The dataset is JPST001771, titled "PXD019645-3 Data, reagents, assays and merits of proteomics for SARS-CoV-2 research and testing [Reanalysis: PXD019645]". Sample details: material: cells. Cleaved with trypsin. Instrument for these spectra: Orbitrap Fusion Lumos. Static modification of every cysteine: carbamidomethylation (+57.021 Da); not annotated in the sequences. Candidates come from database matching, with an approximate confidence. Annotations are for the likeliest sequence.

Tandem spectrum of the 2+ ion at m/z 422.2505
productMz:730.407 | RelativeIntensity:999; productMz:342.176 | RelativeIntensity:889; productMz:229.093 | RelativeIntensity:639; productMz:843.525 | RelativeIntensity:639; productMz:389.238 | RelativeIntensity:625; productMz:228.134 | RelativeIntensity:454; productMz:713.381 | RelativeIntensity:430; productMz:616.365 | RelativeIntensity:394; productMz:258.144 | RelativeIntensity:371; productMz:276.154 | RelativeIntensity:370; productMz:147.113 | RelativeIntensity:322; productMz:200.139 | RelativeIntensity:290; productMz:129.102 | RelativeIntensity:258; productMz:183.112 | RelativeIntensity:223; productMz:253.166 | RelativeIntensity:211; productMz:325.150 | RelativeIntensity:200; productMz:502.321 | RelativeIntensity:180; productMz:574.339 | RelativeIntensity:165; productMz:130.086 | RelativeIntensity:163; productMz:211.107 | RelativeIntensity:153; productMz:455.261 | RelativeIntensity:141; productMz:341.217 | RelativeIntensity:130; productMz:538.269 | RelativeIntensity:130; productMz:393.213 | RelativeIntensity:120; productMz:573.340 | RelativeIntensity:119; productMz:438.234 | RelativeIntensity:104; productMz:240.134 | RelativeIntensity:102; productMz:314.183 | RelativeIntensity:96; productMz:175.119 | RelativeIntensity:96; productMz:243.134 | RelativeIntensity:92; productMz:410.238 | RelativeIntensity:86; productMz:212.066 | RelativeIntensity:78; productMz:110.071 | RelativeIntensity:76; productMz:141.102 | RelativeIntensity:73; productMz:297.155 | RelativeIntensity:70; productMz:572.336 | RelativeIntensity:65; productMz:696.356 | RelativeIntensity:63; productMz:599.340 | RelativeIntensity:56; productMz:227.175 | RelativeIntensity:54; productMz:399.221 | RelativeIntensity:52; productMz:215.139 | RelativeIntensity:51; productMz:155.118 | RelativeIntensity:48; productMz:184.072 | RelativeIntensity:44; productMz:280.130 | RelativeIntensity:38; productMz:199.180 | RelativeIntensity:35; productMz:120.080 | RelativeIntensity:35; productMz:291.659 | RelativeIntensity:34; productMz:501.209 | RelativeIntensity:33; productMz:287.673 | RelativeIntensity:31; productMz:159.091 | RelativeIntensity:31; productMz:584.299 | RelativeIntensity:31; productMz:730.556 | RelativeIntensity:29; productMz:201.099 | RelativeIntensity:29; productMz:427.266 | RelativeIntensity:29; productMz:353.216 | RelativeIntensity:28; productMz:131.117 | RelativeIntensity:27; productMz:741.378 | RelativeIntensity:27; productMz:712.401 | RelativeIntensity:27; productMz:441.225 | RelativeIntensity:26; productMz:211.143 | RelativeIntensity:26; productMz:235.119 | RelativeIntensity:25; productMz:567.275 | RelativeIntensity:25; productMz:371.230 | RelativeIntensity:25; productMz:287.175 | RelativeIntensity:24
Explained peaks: 147.113 y(1) +K; 276.154 y(2) +E; 389.238 y(3) +L; 502.321 y(4) +I; 616.365 y(5) +N; 730.407 y(6) +N; 228.134 b(2) +IN; 342.176 b(3) +N; 455.261 b(4) +I; 129.102 y(1)-H2O; 130.086 y(1)-NH3; 258.144 y(2)-H2O; 371.230 y(3)-H2O; 599.340 y(5)-NH3; 712.401 y(6)-H2O; 713.381 y(6)-NH3; 211.107 b(2)-NH3; 325.150 b(3)-NH3; 438.234 b(4)-NH3; 200.139 a(2); 314.183 a(3); 427.266 a(4); 199.180 int. IL-CO; 201.099 int. NN-CO; 215.139 int. LE-CO; 227.175 int. IL; 229.093 int. NN; 243.134 int. LE; 341.217 int. NIL
Suggested sequence: INNILEK (almost certain, 99%)
PTMs: none; Elemental formula: C37H66N10O12; Calculated mass: 842.4862 Da; Error: +0.3 ppm; Share of listed intensity explained: 72%; Neutral mass: 842.486 Da; Stretches of unproven order: none